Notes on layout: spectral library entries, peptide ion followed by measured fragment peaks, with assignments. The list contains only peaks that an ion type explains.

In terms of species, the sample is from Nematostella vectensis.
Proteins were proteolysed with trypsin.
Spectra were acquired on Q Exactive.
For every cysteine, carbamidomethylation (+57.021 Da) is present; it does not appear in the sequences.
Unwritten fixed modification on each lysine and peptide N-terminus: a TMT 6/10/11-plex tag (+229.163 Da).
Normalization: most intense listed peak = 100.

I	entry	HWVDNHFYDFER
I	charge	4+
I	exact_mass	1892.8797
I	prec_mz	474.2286
Peak m/z,I,ion
110.071,100.0,immonium H
120.081,96.9,immonium F
136.075,19.4,immonium Y
158.092,4.2,y1-NH3
159.091,62.4,immonium W
175.118,26.5,y1
224.114,3.4,int NH-CO
230.169,28.3,intact tag
252.108,3.9,int NH
277.117,3.4,int FE
287.133,4.2,y2-NH3
304.160,3.7,y2
339.233,40.7,a1
367.135,4.5,int DNH
367.228,54.8,b1
451.228,27.8,y3
525.311,5.7,a2
553.306,23.3,b2
566.254,16.1,y4
624.379,7.4,a3
652.374,3.4,b3
729.317,29.3,y5
767.401,22.2,b4
876.385,15.2,y6
881.444,22.3,b5
990.507,17.7,a6
1013.445,4.8,y7
1018.501,4.9,b6
Match confidence: near certain, 99%

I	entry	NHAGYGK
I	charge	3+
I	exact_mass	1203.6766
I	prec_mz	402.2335
Peak m/z,I,ion
110.071,43.9,immonium H
111.073,1.7,immonium H isotope
136.075,34.8,immonium Y
193.096,8.4,int GY-CO
221.091,1.6,int GY
230.169,21.2,intact tag
232.133,1.8,b2-H2O++
316.217,5.6,a1
344.212,45.4,b1
376.274,11.3,y1
433.296,50.2,y2
453.275,100.0,a2
464.244,11.2,b2-NH3
481.270,99.5,b2
524.312,7.0,a3
535.280,2.0,b3-NH3
552.307,17.7,b3
592.301,3.7,b4-NH3
596.358,17.0,y3
609.328,24.1,b4
653.379,30.1,y4
724.416,4.6,y5
Match confidence: near certain, 99%

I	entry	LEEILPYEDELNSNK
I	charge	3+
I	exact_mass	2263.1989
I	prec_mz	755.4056
Peak m/z,I,ion
102.055,8.7,immonium E
136.075,8.2,immonium Y
227.065,4.4,int ED-H2O
230.169,42.8,intact tag
233.127,35.6,int PY-CO
245.076,10.9,int ED
261.122,24.4,int PY
343.253,5.4,b1
376.274,33.6,y1
390.164,15.8,int PYE
472.295,9.9,b2
490.317,21.9,y2
505.191,35.3,int PYED
573.342,5.8,a3
577.348,34.6,y3
601.337,54.5,b3
634.232,9.8,int PYEDE
673.380,7.6,y4-H2O
674.364,15.5,y4-NH3
686.425,9.9,a4
691.390,43.2,y4
714.420,75.4,b4
787.449,5.2,y5-NH3
799.509,8.0,a5
804.474,10.7,y5
827.503,100.0,b5
1048.540,4.4,y7
1087.622,4.3,b7
Match confidence: near certain, 99%